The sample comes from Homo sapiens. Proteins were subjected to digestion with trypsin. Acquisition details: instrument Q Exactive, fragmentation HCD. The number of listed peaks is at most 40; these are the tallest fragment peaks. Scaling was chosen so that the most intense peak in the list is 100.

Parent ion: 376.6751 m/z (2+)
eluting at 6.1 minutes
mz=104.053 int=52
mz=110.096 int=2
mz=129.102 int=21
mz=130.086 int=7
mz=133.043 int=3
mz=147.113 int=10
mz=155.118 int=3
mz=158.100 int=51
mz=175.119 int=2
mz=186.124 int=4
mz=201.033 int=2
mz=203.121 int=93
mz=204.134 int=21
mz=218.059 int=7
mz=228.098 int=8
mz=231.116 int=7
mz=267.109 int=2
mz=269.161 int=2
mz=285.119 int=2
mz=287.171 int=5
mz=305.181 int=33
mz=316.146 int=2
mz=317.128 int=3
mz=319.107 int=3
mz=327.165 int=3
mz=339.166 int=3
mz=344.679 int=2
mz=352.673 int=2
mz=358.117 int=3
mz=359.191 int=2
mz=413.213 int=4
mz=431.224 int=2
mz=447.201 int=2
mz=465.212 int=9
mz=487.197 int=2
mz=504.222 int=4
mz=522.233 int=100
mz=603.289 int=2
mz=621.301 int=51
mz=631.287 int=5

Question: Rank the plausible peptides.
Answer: MVGC[+57.0215]TGK - 99%

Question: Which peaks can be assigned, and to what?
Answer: 104.053 immonium M, 129.102 y1-18, 130.086 y1-17, 133.043 immonium C(cam), 147.113 y1, 186.124 y2-18, 203.121 a2, 204.134 y2, 218.059 int(GC[+57.0215]), 231.116 b2, 287.171 y3-18, 305.181 y3, 317.128 int(VGC[+57.0215]), 319.107 int(GC[+57.0215]T), 447.201 y4-18, 465.212 y4, 504.222 y5-18, 522.233 y5, 603.289 y6-18, 621.301 y6